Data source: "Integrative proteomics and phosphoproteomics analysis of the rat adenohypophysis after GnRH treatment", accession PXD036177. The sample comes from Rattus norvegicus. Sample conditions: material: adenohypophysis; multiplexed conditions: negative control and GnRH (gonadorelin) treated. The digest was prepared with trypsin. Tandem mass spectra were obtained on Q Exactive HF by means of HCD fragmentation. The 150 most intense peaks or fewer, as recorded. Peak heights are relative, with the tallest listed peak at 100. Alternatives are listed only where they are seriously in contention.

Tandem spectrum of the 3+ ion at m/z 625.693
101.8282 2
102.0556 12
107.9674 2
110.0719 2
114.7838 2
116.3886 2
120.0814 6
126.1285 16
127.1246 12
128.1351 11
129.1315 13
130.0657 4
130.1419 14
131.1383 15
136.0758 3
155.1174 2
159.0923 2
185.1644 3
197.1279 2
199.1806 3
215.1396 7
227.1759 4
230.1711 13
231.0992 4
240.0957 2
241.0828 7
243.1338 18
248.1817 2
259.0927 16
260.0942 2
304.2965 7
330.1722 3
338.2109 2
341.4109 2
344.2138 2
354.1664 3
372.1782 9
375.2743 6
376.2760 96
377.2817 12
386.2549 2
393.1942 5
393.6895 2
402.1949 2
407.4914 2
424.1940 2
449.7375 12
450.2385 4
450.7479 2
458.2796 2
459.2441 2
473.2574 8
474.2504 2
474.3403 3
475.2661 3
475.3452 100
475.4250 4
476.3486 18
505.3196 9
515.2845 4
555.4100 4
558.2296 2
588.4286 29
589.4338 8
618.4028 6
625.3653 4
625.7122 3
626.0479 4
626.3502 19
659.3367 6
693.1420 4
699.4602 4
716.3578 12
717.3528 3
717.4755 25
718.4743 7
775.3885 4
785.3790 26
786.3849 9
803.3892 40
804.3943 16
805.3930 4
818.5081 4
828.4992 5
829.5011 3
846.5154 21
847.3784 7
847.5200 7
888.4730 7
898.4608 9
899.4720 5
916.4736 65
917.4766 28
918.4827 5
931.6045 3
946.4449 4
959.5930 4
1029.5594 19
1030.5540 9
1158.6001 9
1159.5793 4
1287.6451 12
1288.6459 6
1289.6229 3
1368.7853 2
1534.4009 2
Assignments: y1 +K[TMT6plex] at 376.28; y2 +V at 475.35; y3 +L at 588.43; y4 +E at 717.48; y5 +E at 846.52; y6 +L at 959.59; b1 +[TMT6plex]-N at 344.21; b2 +E at 473.26; b3 +W at 659.34; b4 +G at 716.36; b5 +S at 803.39; b6 +L at 916.47; b7 +L at 1029.56; b8 +E at 1158.60; b9 +E at 1287.65; y4-H2O at 699.46; y5-H2O at 828.50; b5-H2O at 785.38; b6-H2O at 898.46; internal-LL-CO at 199.18; internal-LE-CO at 215.14; internal-LL at 227.18; internal-EE-CO at 231.10; internal-EE-H2O at 241.08; internal-LE at 243.13; internal-EE at 259.09; internal-LEE-H2O at 354.17; internal-LEE at 372.18; imm(E) at 102.06; imm(W) at 159.09; intact tag at 230.17; tag reporter at 126.13; tag reporter at 127.12; tag reporter at 128.14; tag reporter at 129.13; tag reporter at 130.14; tag reporter at 131.14; internal-EE M+1 at 260.09; y1 M+1 at 377.28; y2 M+1 at 476.35; y3 M+1 at 589.43; y4 M+1 at 718.47; b5-H2O M+1 at 786.38; b5 M+1 at 804.39; b5 M+2 at 805.39; y5-H2O M+1 at 829.50; y5 M+1 at 847.52; b6-H2O M+1 at 899.47; b6 M+1 at 917.48; b6 M+2 at 918.48; b7 M+1 at 1030.55; b9 M+1 at 1288.65
Candidate: [TMT6plex]-NEWGSLLEELVK[TMT6plex] - high, 99%
Elemental formula: C80[13C]8H141N17[15N]2O25
Calculated monoisotopic mass: 1874.0555 Da
Backbone bonds with an ion: 11 of 11
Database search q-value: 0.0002
Protein: ATP-dependent 6-phosphofructokinase, liver type (Pfkl, P30835)
Residues: 130-141
Organism: Rattus norvegicus
Measured neutral mass: 1874.057 Da